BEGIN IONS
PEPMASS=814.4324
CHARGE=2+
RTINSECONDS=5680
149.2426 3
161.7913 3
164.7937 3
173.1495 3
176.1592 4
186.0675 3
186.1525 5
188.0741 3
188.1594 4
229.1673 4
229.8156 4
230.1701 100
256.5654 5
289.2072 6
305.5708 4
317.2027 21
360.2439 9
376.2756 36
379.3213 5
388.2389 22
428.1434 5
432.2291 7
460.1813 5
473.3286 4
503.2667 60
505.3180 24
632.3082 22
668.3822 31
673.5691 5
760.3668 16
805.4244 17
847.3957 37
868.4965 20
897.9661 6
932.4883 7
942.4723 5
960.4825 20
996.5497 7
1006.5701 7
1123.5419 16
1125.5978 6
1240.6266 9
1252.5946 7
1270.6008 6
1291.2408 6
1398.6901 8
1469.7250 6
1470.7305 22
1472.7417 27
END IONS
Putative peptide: (tmt)-SADEQSIYEK(tmt) (confident, 99%)
Modifications: a TMT 6/10/11-plex tag on the N-terminus and a TMT 6/10/11-plex tag on K10 | Matched intensity: 75% | Cleavages seen: 9 of 9 | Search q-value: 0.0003 | Protein: SWI/SNF-related matrix-associated actin-dependent regulator of chromatin subfamily A containing DEAD/H box 1 (SMARCAD1, Q9H4L7) | Protein positions: 696-705 | Organism: Homo sapiens
Fragment matches: cleaved tag at 230.17, a1 at 289.21, b1 at 317.20, a2 at 360.24, y1 at 376.28, b2 at 388.24, b3 at 503.27, y2 at 505.32, b4 at 632.31, y3 at 668.38, b5 at 760.37, precursor-H2O++ at 805.42, b6 at 847.40, y5 at 868.50, a7 at 932.49, b7-H2O at 942.47, b7 at 960.48, y6 at 996.55, b8 at 1123.54, y7 at 1125.60, y8 at 1240.63, b9 at 1252.59

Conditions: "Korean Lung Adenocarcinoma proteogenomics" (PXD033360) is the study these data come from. Organism: Homo sapiens. Sample conditions: material: lung tissue; clinical group: never-smoker lung adenocarcinoma without EGFR or ALK alteration; extract: tryptic peptides, high-pH reversed-phase fraction, global proteome; fraction: 12. Enzyme: trypsin. Fragment spectra were generated by HCD and measured on Q Exactive.